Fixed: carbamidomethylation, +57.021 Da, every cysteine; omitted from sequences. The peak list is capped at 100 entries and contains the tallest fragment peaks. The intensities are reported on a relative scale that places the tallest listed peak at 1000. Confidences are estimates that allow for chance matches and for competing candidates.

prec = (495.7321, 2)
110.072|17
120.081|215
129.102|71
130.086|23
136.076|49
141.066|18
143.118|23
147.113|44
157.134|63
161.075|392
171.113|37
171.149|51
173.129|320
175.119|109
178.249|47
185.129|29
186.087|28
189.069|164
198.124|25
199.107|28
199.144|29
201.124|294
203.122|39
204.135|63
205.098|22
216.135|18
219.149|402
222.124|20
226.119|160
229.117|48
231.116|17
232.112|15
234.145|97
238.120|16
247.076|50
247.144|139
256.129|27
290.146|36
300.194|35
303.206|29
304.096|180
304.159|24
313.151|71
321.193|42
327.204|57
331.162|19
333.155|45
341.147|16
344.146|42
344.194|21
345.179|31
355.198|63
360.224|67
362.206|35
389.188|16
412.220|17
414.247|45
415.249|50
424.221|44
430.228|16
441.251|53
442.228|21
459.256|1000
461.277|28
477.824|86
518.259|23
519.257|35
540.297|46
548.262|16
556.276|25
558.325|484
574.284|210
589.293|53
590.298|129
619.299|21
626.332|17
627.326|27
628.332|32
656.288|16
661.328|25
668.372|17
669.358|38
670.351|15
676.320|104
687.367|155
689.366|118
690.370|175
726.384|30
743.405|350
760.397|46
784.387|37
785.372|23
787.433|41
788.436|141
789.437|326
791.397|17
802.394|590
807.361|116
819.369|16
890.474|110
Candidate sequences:
1. GMDLDPQSK, probability 0.99
Elemental formula: C40H67N11O16S | Calculated mass: 989.4488 Da | Termini: one end was not made by the enzyme | Order taken from the database: G1-M2
What each peak is: 459.256 [y4], 802.394 [y7], 161.075 [a2], 574.284 [y5], 304.096 [b3], 189.069 [b2], 687.367 [y6], 234.145 [y2], 313.151 [internal PQS], 129.102 [y1-18], 147.113 [y1], 344.146 [internal DLD], 669.358 [y6-18], 784.387 [y7-18], 362.206 [y3], 345.179 [y3-17], 556.276 [y5-18], 130.086 [y1-17], 785.372 [y7-17], 442.228 [y4-17], 344.194 [y3-18], 216.135 [y2-18], 341.147 [internal DPQ]

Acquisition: The sample originates from Moorella thermoacetica ATCC 39073. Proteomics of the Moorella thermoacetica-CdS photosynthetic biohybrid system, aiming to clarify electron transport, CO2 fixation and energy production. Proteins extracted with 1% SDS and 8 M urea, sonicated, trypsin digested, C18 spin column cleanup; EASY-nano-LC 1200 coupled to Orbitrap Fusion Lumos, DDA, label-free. Sample conditions: strain: ATCC 39073. Proteins were subjected to digestion with trypsin. The fragmentation method was HCD, and the measurements were made on Orbitrap Fusion Lumos.